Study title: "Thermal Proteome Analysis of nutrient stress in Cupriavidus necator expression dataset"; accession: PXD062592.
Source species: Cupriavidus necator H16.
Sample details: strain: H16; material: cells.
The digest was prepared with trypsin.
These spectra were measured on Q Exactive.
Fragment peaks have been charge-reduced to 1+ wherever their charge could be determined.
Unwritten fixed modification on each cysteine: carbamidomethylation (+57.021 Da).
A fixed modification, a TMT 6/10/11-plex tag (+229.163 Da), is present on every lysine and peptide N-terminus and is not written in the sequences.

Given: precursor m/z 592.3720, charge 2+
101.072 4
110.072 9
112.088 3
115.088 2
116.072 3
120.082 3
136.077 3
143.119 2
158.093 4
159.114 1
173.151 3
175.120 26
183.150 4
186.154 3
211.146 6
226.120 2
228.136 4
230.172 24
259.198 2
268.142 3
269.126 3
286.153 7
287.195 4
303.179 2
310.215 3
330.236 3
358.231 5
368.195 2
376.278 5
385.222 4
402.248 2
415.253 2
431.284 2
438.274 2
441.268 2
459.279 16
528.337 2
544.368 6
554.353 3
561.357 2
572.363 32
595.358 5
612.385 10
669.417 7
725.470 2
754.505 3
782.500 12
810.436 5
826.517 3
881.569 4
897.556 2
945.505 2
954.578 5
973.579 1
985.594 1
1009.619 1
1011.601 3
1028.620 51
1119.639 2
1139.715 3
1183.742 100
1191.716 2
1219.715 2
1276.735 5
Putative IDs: {"GATIPIVQR": 0.99}
Mods: only the fixed ones
Chemical formula: C50[13C]4H95N14[15N]O14
Monoisotopic mass: 1182.7287 Da
Error: +0.6 ppm
Intensity explained: 67%
Bond coverage: 8 of 8
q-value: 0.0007
Neutral mass: 1182.729 Da
Order not fixed by the main ion series: none
Labelled peaks:
175.120	y1
303.179	y2
402.248	y3
612.385	y5
725.470	y6
826.517	y7
897.556	y8
287.195	b1
358.231	b2
459.279	b3
572.363	b4
669.417	b5
782.500	b6
881.569	b7
158.093	y1-NH3
286.153	y2-NH3
385.222	y3-NH3
595.358	y5-NH3
441.268	b3-H2O
554.353	b4-H2O
259.198	a1
330.236	a2
431.284	a3
544.368	a4
754.505	a6
1183.742	parent
310.215	internal PIV
438.274	internal PIVQ
101.072	imm Q
112.088	imm R-NH3
230.172	cleaved tag